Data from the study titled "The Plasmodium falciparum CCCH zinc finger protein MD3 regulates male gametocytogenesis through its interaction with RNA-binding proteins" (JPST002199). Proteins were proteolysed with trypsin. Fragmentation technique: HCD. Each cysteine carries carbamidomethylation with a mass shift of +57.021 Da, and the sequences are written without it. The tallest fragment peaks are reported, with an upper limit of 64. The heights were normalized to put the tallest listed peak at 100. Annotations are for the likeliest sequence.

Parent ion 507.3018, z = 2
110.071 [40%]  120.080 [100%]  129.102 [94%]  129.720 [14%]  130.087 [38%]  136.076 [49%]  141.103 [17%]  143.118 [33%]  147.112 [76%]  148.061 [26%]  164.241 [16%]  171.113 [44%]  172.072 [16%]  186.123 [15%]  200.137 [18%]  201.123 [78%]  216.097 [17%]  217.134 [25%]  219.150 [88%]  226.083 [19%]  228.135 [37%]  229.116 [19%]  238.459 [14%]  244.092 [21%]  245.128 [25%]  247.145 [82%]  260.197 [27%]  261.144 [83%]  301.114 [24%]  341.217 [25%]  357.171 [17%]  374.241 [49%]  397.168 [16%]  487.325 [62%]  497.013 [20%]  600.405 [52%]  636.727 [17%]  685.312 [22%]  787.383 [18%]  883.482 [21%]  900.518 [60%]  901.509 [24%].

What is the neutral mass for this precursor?
Result 1012.589 Da; calc: (m/z − 1.00728) × 2.

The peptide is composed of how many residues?
Peptide length = 9 residues.

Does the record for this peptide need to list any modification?
No modification to report.

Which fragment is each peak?
* 129.102 = y1-H2O
* 130.087 = y1-NH3
* 143.118 = a2
* 147.112 = y1
* 171.113 = b2
* 260.197 = y2
* 301.114 = int GNE
* 341.217 = int IIN
* 374.241 = y3
* 397.168 = b4-NH3
* 487.325 = y4
* 600.405 = y5
* 883.482 = y8-NH3
* 900.518 = y8

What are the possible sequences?
* LGNEIINIK (confidence 0.99)

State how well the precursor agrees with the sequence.
Error -2.6 ppm vs. calculated m/z 507.3031.